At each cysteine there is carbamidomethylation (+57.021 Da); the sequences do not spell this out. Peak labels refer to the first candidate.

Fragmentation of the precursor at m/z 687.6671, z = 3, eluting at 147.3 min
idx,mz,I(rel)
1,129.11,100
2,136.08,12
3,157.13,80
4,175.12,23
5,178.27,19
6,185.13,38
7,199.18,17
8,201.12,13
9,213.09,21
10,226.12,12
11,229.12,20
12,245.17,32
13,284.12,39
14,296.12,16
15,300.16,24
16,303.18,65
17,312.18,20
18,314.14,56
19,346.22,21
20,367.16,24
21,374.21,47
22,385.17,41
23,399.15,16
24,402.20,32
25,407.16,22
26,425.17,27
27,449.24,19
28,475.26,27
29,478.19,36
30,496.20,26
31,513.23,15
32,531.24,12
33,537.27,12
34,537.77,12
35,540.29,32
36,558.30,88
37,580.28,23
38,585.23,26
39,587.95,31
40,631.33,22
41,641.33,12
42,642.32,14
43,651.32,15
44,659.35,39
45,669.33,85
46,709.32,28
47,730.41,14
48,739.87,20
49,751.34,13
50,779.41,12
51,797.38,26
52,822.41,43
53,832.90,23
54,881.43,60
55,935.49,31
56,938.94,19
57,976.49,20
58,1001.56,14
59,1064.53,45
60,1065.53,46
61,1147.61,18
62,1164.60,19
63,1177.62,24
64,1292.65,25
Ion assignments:
- 175.12: y1 +R
- 312.18: y2 +H
- 449.24: y3 +H
- 580.28: y4 +M
- 709.32: y5 +E
- 822.41: y6 +L
- 935.49: y7 +I
- 1064.53: y8 +E
- 1177.62: y9 +I
- 1292.65: y10 +D
- 739.87: y11++ +W
- 797.38: y12++ +D
- 832.90: y13++ +A
- 881.43: y14++ +P
- 587.95: y14+++
- 938.94: y15++ +D
- 185.13: b2 +AL
- 300.16: b3 +D
- 751.34: b7-H2O
- 157.13: a2
- 284.12: internal DPA
- 399.15: internal DPAD
- 585.23: internal PADWD
- 1065.53: y8 isotope
Best hit: ALDPADWDIEILEMHHR
Est. probability: 99%
Mods: none
Elemental formula: C91H137N25O28S
Calculated monoisotopic mass: 2059.9786 Da
Mass error: +0.4 ppm
Share of listed intensity explained: 39%
Bonds covered: 15 of 16
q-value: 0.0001
Protein's organism: Rhizobium etli
Precursor neutral mass: 2059.979 Da

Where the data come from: In terms of species, the sample is from Rhizobium etli CFN 42. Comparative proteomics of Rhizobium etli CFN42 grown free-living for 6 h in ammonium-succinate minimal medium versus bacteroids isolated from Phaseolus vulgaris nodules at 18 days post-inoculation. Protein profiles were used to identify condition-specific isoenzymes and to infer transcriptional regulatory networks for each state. Experimental condition: strain: CFN42; material: free-living cells; setting: free-living culture; time: 6 h growth; medium: minimal medium with ammonium chloride and succinate. Proteolysis: trypsin. Data were collected with HCD fragmentation on LTQ.